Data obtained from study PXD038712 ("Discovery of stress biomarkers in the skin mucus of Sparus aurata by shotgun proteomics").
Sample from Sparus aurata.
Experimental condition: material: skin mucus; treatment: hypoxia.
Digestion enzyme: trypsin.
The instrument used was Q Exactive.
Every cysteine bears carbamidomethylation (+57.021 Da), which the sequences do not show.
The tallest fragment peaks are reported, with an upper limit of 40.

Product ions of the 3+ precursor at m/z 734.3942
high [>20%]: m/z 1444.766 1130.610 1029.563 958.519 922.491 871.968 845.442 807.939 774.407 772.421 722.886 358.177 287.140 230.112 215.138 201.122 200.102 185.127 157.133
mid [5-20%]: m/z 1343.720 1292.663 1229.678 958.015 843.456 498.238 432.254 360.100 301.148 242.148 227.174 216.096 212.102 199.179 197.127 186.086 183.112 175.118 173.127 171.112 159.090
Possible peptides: {"(+42.01)-MLATGAAVTNVTALAQVDREK": 0.99}
Molecular formula: C93H161N27O32S; Precursor error: +3.9 ppm; Cleavages seen: 15 of 20; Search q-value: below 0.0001; Organism: Sparus aurata; Order not shown by the fragments: M1-L2, Q16-D18, R19-K21
Ion assignments: 157.133 = int. LA-CO | 171.112 = int. AV | 173.127 = int. VT-CO | 183.112 = int. VT-H2O | 185.127 = int. LA | 200.102 = int. AQ | 201.122 = int. VT | 212.102 = int. ATG-H2O | 216.096 = int. TN | 230.112 = int. ATG | 242.148 = int. AAV | 287.140 = b2 | 301.148 = int. ATGA | 358.177 = b3 | 432.254 = y3 | 498.238 = b5-H2O | 722.886 = y13^2 | 772.421 = y14^2 | 774.407 = y6 | 807.939 = y15^2 | 843.456 = y16^2 | 845.442 = y7 | 871.968 = y17^2 | 922.491 = y18^2 | 958.015 = y19^2 | 958.519 = y8 | 1029.563 = y9 | 1130.610 = y10 | 1229.678 = y11 | 1343.720 = y12 | 1444.766 = y13